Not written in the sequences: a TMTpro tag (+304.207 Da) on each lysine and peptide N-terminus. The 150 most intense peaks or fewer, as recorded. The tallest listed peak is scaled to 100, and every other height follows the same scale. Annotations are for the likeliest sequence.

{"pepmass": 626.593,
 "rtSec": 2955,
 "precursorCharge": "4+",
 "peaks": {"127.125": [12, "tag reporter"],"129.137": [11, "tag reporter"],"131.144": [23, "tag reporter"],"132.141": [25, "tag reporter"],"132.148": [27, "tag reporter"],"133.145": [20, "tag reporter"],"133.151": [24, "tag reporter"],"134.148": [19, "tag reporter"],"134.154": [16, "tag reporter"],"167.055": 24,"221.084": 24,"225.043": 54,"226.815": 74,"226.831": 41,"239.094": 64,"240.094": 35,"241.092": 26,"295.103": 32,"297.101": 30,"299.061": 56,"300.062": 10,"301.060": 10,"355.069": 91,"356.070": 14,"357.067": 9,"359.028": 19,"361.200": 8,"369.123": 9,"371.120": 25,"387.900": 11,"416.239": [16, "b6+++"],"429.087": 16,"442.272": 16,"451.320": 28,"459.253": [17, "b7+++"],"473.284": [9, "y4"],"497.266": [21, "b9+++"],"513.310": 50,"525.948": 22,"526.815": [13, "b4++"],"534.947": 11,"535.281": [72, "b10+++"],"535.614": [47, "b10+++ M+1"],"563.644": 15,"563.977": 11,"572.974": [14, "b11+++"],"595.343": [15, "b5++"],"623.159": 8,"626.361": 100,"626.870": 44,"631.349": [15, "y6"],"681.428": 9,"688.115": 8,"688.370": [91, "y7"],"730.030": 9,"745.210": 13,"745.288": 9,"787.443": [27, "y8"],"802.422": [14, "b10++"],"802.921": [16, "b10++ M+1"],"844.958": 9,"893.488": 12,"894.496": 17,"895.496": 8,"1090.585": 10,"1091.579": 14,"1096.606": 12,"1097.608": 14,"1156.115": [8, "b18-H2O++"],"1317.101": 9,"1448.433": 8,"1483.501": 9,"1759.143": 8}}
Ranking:
- EAKDHGEGGNLVGSALQGR (prob. 99%)
Modified residues: only the fixed ones
Chemical formula: C93[13C]14H177N29[15N]4O35
Share of listed intensity explained: 33%
Cleavages seen: 10 of 18
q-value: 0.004

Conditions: The sample was digested using trypsin. Data acquired on Orbitrap Fusion Lumos.